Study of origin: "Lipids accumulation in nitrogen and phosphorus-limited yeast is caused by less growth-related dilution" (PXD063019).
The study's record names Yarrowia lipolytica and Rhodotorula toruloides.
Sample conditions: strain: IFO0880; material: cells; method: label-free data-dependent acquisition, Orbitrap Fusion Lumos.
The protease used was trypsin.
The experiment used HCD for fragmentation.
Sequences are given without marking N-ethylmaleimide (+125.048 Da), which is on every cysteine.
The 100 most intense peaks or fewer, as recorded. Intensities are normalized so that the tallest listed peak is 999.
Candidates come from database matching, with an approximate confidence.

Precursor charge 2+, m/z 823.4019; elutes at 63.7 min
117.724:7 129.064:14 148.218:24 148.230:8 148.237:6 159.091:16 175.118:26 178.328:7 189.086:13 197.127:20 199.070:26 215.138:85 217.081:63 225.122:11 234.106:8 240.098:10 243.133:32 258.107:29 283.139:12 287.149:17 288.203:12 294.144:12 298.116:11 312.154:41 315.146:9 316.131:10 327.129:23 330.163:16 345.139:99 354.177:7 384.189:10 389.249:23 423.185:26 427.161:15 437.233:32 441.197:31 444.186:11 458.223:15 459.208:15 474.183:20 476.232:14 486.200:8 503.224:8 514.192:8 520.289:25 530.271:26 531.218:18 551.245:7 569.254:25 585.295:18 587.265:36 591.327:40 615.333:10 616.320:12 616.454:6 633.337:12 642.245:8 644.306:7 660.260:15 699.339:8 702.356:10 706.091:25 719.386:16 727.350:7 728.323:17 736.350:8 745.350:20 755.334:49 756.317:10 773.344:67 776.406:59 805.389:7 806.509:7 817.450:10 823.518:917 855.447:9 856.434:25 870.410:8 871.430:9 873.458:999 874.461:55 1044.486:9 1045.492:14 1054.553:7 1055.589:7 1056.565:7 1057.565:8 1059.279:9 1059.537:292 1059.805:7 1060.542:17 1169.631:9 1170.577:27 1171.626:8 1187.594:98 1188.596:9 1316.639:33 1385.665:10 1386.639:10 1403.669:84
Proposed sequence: EISEQWPGQAMTLR (high, 99%)
Chemical formula: C71H112N20O23S
Monoisotopic mass: 1644.7930 Da
Mass error: -2.3 ppm
Matched intensity: 66%
Bonds covered: 12 of 13
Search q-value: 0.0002
Neutral mass: 1644.789 Da
Explained peaks:
* 159.09 = Imm-W
* 175.12 = y1
* 189.09 = internal SE-CO
* 199.07 = internal SE-H2O
* 215.14 = a2
* 217.08 = internal SE
* 225.12 = b2-H2O
* 240.10 = internal EQ-H2O
* 243.13 = b2
* 258.11 = internal EQ
* 283.14 = internal PGQ
* 287.15 = internal QW-CO
* 288.20 = y2
* 312.15 = b3-H2O
* 315.15 = internal QW
* 327.13 = internal SEQ-H2O
* 330.16 = b3
* 345.14 = internal SEQ
* 354.18 = internal PGQA
* 389.25 = y3
* 437.23 = y8 2+
* 441.20 = b4-H2O
* 444.19 = internal EQW
* 458.22 = internal ISEQ
* 459.21 = b4
* 520.29 = y4
* 530.27 = y9 2+
* 531.22 = internal SEQW
* 569.25 = b5-H2O
* 585.30 = y10-H2O 2+
* 587.27 = b5
* 591.33 = y5
* 702.36 = y6-NH3
* 719.39 = y6
* 745.35 = a6
* 755.33 = b6-H2O
* 756.32 = b6-NH3
* 773.34 = b6
* 776.41 = y7
* 855.45 = y8-H2O
* 856.43 = y8-NH3
* 873.46 = y8
* 874.46 = y8 iso1
* 1059.54 = y9
* 1060.54 = y9 iso1
* 1170.58 = y10-NH3
* 1187.59 = y10
* 1188.60 = y10 iso1
* 1316.64 = y11
* 1385.67 = y12-H2O
* 1386.64 = y12-NH3
* 1403.67 = y12